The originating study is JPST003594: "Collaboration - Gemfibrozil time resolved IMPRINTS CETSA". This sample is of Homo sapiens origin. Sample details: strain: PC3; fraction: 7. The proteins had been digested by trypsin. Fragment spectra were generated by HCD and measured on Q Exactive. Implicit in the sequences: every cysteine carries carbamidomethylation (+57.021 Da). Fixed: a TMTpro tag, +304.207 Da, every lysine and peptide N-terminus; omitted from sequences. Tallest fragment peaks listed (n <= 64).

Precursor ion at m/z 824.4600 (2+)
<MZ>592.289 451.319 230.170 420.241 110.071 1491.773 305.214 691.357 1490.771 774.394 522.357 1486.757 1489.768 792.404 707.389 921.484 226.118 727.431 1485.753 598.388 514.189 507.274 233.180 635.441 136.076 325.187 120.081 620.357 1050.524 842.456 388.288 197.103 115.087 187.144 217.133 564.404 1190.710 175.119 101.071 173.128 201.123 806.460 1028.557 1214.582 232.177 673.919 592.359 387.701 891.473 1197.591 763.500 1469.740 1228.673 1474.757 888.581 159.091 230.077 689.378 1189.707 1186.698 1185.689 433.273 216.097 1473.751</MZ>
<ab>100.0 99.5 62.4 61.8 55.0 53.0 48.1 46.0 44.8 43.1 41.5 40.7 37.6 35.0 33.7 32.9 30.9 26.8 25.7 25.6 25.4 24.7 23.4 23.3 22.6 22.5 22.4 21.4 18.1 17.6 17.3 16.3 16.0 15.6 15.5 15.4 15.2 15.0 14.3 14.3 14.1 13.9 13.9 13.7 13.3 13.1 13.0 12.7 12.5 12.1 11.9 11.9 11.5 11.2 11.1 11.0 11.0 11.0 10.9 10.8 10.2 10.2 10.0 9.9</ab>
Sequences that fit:
1) DSLSVN[Deamidated]EFK	99%
Modified residues: deamidation on N6
Elemental formula: C61[13C]14H120N12[15N]4O24
Share of listed intensity explained: 32%
Bond coverage: 8 of 8
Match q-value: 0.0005
Protein: Protein S100-A13 (S100A13, Q99584)
Neutral mass: 1646.905 Da
Identified fragments: y(1) +K (451.319); y(2) +F (598.388); y(3) +E (727.431); y(4) +N[Deamidated] (842.456); y(6) +SV (1028.557); y(8) +SL (1228.673); b(1) +D (420.241); b(2) +S (507.274); b(3) +L (620.357); b(4) +S (707.389); b(5) +V (806.460); b(6) +N[Deamidated] (921.484); b(7) +E (1050.524); b(8) +F (1197.591); b(4)-H2O (689.378); a(3) (592.359); immonium F (120.081); intact tag (305.214)